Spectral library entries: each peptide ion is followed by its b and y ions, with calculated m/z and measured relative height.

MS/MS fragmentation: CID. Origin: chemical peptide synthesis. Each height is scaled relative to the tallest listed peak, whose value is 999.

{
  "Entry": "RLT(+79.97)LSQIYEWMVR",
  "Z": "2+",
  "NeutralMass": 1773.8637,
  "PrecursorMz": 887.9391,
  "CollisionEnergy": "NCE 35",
  "mz": [270.192, 274.187, 390.194, 405.228, 442.210, 446.736, 451.206, 498.752, 528.268, 562.781, 564.291, 591.307, 592.789, 606.298, 651.323, 662.840, 685.829, 720.350, 751.349, 753.347, 779.381, 809.889, 883.413, 996.497, 1055.529, 1124.556, 1184.571, 1211.588, 1324.672, 1501.691, 1505.686, 1600.759, 1618.770],
  "RelativeIntensity": [40, 10, 40, 50, 70, 10, 70, 160, 230, 10, 120, 420, 90, 10, 280, 90, 410, 310, 370, 999, 170, 190, 40, 130, 60, 190, 150, 919, 849, 20, 120, 120, 40],
  "annotation": ["b2+", "y2+", "b6++", "y3+", "y6++", "b7++", "b3+", "y7++", "b8++", "y8++", "b4+", "y4+", "b9++", "y9++", "b5+", "y10++", "b10++", "y5+", "b11++", "y11++", "b6+", "y12++", "y6+", "y7+", "b8+", "y8+", "b9+", "y9+", "y10+", "b11+", "y11+", "b12+", "y12+"]
}

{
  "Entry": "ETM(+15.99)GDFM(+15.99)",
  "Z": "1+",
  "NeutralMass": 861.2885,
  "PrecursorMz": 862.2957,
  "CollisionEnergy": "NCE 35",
  "mz": [313.122, 428.149, 485.170, 550.181, 632.205, 697.250, 733.253],
  "RelativeIntensity": [666, 119, 523, 262, 975, 999, 48],
  "annotation": ["y2+", "y3+", "y4+", "b5+", "y5+", "b6+", "y6+"]
}

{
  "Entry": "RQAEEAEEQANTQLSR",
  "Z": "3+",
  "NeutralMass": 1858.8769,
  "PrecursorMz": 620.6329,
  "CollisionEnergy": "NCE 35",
  "mz": [175.119, 262.151, 285.167, 343.167, 356.204, 359.696, 375.235, 395.214, 407.688, 459.244, 472.209, 485.247, 503.294, 523.765, 536.239, 571.757, 588.286, 604.341, 614.289, 628.779, 679.303, 685.326, 688.326, 718.384, 743.332, 788.366, 789.421, 799.874, 814.369, 843.390, 917.480, 943.412, 1046.522, 1071.470, 1142.507, 1256.550],
  "RelativeIntensity": [11, 380, 11, 22, 22, 22, 348, 33, 119, 119, 467, 87, 271, 87, 500, 999, 54, 271, 119, 65, 402, 174, 22, 695, 391, 11, 369, 945, 380, 478, 130, 174, 33, 98, 65, 22],
  "annotation": ["y1+", "y2+", "b2+", "b6++", "b3+", "y6++", "y3+", "y7++", "b7++", "y8++", "b8++", "b4+", "y4+", "y9++", "b9++", "b10++", "y10++", "y5+", "b5+", "b11++", "b12++", "b6+", "y12++", "y6+", "b13++", "y14++", "y7+", "b14++", "b7+", "b15++", "y8+", "b8+", "y9+", "b9+", "b10+", "b11+"]
}

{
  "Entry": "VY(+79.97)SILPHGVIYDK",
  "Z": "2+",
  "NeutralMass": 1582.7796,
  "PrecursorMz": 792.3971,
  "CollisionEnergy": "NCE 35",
  "mz": [262.140, 343.105, 416.222, 425.203, 430.137, 538.287, 543.221, 621.348, 637.356, 656.305, 661.831, 694.377, 719.344, 742.863, 753.358, 831.436, 890.417, 928.489, 947.439, 1041.573, 1046.507, 1154.657, 1159.591, 1241.689, 1322.654, 1437.681],
  "RelativeIntensity": [20, 90, 10, 50, 80, 60, 160, 40, 30, 210, 10, 80, 30, 180, 20, 40, 90, 999, 10, 200, 60, 30, 90, 80, 40, 50],
  "annotation": ["y2+", "b2+", "y7++", "y3+", "b3+", "y4+", "b4+", "y11++", "y5+", "b5+", "b11++", "y6+", "b12++", "y12++", "b6+", "y7+", "b7+", "y8+", "b8+", "y9+", "b9+", "y10+", "b10+", "y11+", "b11+", "b12+"]
}

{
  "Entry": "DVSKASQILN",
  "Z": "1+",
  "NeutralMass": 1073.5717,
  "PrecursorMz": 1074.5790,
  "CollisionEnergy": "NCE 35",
  "mz": [430.230, 487.287, 501.267, 588.299, 645.357, 716.357, 773.452, 829.441, 860.484, 942.525, 959.552],
  "RelativeIntensity": [40, 20, 170, 90, 30, 210, 80, 679, 110, 999, 180],
  "annotation": ["b4+", "y4+", "b5+", "b6+", "y6+", "b7+", "y7+", "b8+", "y8+", "b9+", "y9+"]
}

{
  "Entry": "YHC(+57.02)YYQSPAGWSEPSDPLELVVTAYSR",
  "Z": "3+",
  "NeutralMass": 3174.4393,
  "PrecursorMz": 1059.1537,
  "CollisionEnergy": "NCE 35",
  "mz": [425.214, 458.176, 461.160, 496.251, 501.692, 519.285, 550.219, 585.737, 597.299, 614.248, 624.224, 681.867, 696.367, 707.288, 725.383, 750.804, 773.909, 787.287, 795.436, 815.325, 838.430, 863.851, 881.947, 907.367, 908.520, 915.345, 964.881, 974.986, 1002.377, 1003.497, 1013.407, 1037.563, 1069.949, 1087.542, 1099.430, 1131.058, 1134.471, 1150.647, 1170.467, 1191.013, 1195.087, 1227.489, 1240.547, 1247.699, 1276.619, 1290.081, 1340.605, 1358.151, 1362.726, 1376.123, 1413.568, 1438.166, 1449.758, 1457.655, 1500.600, 1501.171, 1546.811, 1629.643, 1675.854, 1726.695, 1762.886, 1813.728, 1928.754],
  "RelativeIntensity": [130, 10, 30, 150, 30, 30, 10, 20, 390, 80, 170, 50, 549, 210, 60, 50, 999, 90, 420, 170, 60, 80, 130, 60, 400, 340, 529, 100, 430, 280, 80, 330, 40, 300, 40, 320, 240, 60, 240, 260, 100, 160, 470, 759, 110, 350, 220, 60, 150, 80, 290, 40, 120, 90, 110, 100, 819, 549, 120, 20, 140, 20, 90],
  "annotation": ["y3+", "b6++", "b3+", "y4+", "b7++", "y9++", "b8++", "b9++", "y5+", "b10++", "b4+", "y12++", "y6+", "b11++", "y13++", "b12++", "y14++", "b5+", "y7+", "b13++", "y15++", "b14++", "y16++", "b15++", "y8+", "b6+", "b16++", "y17++", "b7+", "y18++", "b17++", "y9+", "b18++", "y20++", "b8+", "y21++", "b19++", "y10+", "b9+", "b20++", "y22++", "b10+", "b21++", "y11+", "y23++", "b22++", "b23++", "y24++", "y12+", "b24++", "b11+", "y25++", "y13+", "b25++", "b12+", "b26++", "y14+", "b13+", "y15+", "b14+", "y16+", "b15+", "b16+"]
}

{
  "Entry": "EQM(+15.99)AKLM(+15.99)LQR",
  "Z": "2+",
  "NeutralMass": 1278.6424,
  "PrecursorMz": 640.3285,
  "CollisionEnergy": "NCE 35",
  "mz": [258.108, 303.178, 416.262, 511.778, 563.297, 575.807, 604.276, 676.381, 804.476, 875.513, 1022.549],
  "RelativeIntensity": [133, 67, 133, 333, 266, 200, 67, 466, 200, 999, 67],
  "annotation": ["b2+", "y2+", "y3+", "y8++", "y4+", "y9++", "b5+", "y5+", "y6+", "y7+", "y8+"]
}